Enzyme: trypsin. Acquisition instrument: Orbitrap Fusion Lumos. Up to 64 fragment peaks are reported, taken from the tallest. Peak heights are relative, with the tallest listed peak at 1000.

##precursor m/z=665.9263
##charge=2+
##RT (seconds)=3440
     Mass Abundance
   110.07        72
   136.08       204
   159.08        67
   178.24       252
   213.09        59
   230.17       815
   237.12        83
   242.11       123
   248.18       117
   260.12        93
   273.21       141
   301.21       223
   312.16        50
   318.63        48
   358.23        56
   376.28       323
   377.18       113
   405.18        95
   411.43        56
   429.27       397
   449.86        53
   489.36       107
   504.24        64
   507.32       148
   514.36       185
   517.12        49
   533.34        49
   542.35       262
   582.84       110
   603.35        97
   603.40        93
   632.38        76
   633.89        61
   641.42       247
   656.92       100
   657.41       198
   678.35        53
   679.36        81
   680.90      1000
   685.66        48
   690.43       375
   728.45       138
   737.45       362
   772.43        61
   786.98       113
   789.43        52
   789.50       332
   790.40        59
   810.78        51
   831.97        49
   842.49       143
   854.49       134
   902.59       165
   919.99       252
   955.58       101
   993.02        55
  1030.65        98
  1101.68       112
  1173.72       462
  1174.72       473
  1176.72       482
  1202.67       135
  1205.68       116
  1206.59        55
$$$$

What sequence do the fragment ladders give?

From precursor m/z 665.9263 and charge 2+, the neutral mass comes to 1329.838 Da.

y series, read from the C-terminus, beginning at water plus a proton (19.018):
y1 376.28: +357.26 = K(+229.16)
y2 489.36: +113.08 = L/I
y3 603.40: +114.04 = N
y4 690.43: +87.03 = S
y5 789.50: +99.07 = V
y6 902.59: +113.09 = L/I
y7 1030.65: +128.06 = Q
Between the last y ion and the whole peptide (MH+): 300.20 = A with the terminal +229.16

b ions read from the N-terminal end; the starting point is a proton (1.007):
b1 301.21: +300.20 = A with the terminal +229.16
b2 429.27: +128.06 = Q
b3 542.35: +113.08 = L/I
b4 641.42: +99.07 = V
b5 728.45: +87.03 = S
b6 842.49: +114.04 = N
b7 955.58: +113.09 = L/I
Interval from the last b ion to the full peptide (MH+ less H2O): 357.25 = K(+229.16)

The peptide comes out as [+229.1629]-AQIVSNLK[+229.1629], calculated mass 1329.839 Da. These steps cannot tell L from I.

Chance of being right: 99%
Peaks accounted for: 230.17 whole tag; 273.21 a1; 301.21 b1; 376.28 y1; 429.27 b2; 489.36 y2; 507.32 y7-NH3^2; 514.36 a3; 542.35 b3; 603.40 y3; 641.42 b4; 656.92 parent-H2O^2; 657.41 parent-NH3^2; 690.43 y4; 728.45 b5; 789.50 y5; 842.49 b6; 902.59 y6; 955.58 b7; 1030.65 y7